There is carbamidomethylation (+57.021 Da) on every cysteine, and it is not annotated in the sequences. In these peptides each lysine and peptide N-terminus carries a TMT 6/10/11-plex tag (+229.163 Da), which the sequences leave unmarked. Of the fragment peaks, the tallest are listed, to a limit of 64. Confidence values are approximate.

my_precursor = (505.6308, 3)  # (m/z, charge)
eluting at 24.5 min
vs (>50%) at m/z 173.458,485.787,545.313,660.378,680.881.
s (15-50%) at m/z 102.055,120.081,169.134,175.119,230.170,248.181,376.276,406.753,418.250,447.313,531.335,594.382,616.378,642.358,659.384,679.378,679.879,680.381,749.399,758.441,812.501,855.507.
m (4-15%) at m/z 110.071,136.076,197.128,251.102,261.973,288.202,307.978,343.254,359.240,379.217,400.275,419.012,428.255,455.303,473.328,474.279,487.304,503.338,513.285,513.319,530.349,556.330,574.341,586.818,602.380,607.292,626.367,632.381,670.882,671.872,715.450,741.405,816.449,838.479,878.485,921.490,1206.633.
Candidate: LSDFGFSKR [85%]
Formula: C64[13C]8H113N15[15N]2O18 | Mass error: +3.1 ppm | Bonds covered: 4 of 8 | Protein's organism: Homo sapiens | Residues the ladder does not order: S2-D3, F4-G5, F6-K8
Fragment annotation: 120.08 is immonium F, 175.12 is y1, 230.17 is intact tag, 343.25 is b1, 485.79 is y6++, 545.31 is b3, 586.82 is y8++, 602.38 is y3-NH3, 670.88 is b8++, 749.40 is b5

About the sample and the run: The sample is from Homo sapiens. Experimental condition: material: sperm from semen; clinical group: normal. Digested with trypsin. Instrument: Orbitrap Fusion (fragmentation by HCD).